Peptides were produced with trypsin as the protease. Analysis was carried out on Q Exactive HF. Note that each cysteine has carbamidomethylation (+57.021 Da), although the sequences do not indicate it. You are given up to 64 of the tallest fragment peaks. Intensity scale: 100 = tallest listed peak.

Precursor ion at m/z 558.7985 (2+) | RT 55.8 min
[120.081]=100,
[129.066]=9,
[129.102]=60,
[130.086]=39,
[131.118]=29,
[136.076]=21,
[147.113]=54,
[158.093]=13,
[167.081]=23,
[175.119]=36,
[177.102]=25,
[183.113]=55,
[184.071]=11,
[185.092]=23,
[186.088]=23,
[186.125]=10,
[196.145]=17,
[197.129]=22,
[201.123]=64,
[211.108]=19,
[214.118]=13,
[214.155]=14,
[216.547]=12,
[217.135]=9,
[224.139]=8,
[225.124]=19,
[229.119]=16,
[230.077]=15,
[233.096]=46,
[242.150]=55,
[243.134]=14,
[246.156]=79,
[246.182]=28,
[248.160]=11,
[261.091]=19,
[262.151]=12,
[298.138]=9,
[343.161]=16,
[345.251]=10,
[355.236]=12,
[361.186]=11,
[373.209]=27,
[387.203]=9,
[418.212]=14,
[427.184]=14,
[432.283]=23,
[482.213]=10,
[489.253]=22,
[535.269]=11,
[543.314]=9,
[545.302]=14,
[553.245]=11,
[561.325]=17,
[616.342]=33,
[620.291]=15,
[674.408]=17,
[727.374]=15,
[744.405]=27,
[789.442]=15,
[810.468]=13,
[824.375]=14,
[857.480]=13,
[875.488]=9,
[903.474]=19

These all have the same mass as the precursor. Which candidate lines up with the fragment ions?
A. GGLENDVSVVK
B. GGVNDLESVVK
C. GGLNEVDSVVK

GGVNDLESVVK, listed as B.

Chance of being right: 99%
What each peak is: y1-H2O = 129.102; y1-NH3 = 130.086; y1 = 147.113; a3 = 186.125; b3 = 214.118; y2 = 246.182; y3 = 345.251; y4 = 432.283; y5-H2O = 543.314; y5 = 561.325; y6 = 674.408; y7 = 789.442; y8 = 903.474
Another precursor seems to contribute: EMIQALADAR, charge 2, m/z 559.29; its peaks: y1 = 175.119; y2 = 246.156; b2 = 261.091; y3 = 361.186; y5 = 545.302; y6 = 616.342; y7 = 744.405; y8 = 857.480